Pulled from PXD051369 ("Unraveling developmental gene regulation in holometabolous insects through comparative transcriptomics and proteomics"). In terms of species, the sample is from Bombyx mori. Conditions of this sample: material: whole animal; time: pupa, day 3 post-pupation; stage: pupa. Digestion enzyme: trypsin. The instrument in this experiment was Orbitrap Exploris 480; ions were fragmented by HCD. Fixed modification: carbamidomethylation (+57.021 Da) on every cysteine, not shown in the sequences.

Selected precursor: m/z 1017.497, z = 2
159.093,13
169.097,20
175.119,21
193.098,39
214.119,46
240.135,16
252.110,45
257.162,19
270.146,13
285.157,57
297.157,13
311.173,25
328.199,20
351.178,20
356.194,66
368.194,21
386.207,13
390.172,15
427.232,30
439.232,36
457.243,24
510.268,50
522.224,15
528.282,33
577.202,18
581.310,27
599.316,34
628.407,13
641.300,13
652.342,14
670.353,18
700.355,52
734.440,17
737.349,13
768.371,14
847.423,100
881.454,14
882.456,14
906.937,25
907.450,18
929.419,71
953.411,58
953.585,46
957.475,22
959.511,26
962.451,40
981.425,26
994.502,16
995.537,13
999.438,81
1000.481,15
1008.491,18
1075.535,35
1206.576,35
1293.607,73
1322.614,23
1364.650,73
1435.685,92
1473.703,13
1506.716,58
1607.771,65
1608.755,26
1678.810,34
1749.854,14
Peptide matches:
#1 AAAAAATAAASMIDFPGAHYR	secure, 99%
Molecular formula: C89H136N26O27S
Theoretical neutral mass: 2032.9789 Da
Explained intensity: 55%
Bond coverage: 14 of 20
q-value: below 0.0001
Protein's organism: Bombyx mori
Neutral mass: 2032.979 Da
Explained peaks: 175.119 = y1, 214.119 = b3, 257.162 = a4, 285.157 = b4, 328.199 = a5, 356.194 = b5, 427.232 = b6, 510.268 = b7-H2O, 528.282 = b7, 581.310 = b8-H2O, 599.316 = b8, 652.342 = b9-H2O, 670.353 = b9, 700.355 = y6, 847.423 = y7, 962.451 = y8, 1008.491 = precursor-H2O^2, 1075.535 = y9, 1206.576 = y10, 1293.607 = y11, 1364.650 = y12, 1435.685 = y13, 1506.716 = y14, 1607.771 = y15, 1678.810 = y16, 1749.854 = y17